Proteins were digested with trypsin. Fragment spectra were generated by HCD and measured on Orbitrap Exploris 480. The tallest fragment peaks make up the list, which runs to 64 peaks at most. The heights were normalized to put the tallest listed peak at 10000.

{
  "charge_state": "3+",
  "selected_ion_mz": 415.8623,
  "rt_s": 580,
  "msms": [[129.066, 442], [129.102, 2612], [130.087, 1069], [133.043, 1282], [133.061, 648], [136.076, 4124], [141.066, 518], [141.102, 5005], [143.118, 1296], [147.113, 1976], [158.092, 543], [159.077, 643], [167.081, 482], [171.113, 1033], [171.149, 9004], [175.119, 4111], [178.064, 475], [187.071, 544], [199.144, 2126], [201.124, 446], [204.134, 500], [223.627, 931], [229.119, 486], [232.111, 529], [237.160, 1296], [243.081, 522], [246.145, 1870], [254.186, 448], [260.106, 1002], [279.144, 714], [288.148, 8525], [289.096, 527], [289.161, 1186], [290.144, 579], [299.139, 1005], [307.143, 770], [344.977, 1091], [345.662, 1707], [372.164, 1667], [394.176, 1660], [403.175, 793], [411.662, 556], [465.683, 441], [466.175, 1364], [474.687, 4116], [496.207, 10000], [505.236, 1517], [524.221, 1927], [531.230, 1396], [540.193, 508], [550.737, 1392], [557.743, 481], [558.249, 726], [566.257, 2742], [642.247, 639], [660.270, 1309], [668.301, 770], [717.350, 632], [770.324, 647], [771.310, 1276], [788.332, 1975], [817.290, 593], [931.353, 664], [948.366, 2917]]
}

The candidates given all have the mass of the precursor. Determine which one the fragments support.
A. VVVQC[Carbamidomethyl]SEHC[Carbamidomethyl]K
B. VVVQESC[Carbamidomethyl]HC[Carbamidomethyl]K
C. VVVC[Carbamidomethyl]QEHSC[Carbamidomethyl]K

Selected: C, VVVC[Carbamidomethyl]QEHSC[Carbamidomethyl]K.

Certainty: very high, 99%
Ion assignments:
171.149 a2
474.687 y7 2+
948.366 y7
129.102 y1-H2O
199.144 b2
147.113 y1
788.332 y6
524.221 y8 2+
394.176 y3
531.230 y4
466.175 y7-NH3 2+
133.043 imm C(cam)
771.310 y6-NH3
130.087 y1-NH3
307.143 y2
770.324 y6-H2O
465.683 y7-H2O 2+